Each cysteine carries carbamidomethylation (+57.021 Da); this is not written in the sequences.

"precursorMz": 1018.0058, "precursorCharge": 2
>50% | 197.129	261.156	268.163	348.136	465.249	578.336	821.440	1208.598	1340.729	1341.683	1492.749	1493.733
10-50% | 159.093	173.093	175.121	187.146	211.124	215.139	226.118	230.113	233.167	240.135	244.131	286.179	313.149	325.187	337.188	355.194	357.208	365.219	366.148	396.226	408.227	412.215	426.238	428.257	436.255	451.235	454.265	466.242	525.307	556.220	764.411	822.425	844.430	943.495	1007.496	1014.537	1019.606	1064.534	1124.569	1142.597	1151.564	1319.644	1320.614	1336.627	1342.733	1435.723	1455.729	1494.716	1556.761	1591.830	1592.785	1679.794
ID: MSFITDPTGAAVGLWQANR
Confidence: very strong
Formula: C90H139N25O27S; Monoisotopic mass: 2033.9993 Da; Explained intensity: 17%; Bond coverage: 9 of 18; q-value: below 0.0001; Measured neutral mass: 2033.997 Da
Interpreted peaks: 175.121 y1, 844.430 y7, 943.495 y8, 1014.537 y9, 1142.597 y11, 1340.729 y13, 1455.729 y14, 1556.761 y15, 366.148 b3, 348.136 b3-H2O, 159.093 immonium W

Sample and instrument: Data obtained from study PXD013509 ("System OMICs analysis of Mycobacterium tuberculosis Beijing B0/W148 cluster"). The sample was taken from Mycobacterium tuberculosis. Cells grown statically in Middlebrook 7H9 with OADC, bead-beating lysis, SDS/DTT, 1D SDS-PAGE, in-gel trypsin digestion (fractionated or total load), C18 cleanup; nano-LC C18 with Q Exactive HF, data-dependent top-25 HCD. Conditions of this sample: material: cells; medium: Middlebrook 7H9 with OADC; extract: whole-cell lysate, in-gel trypsin digest. Protein digestion was performed with trypsin.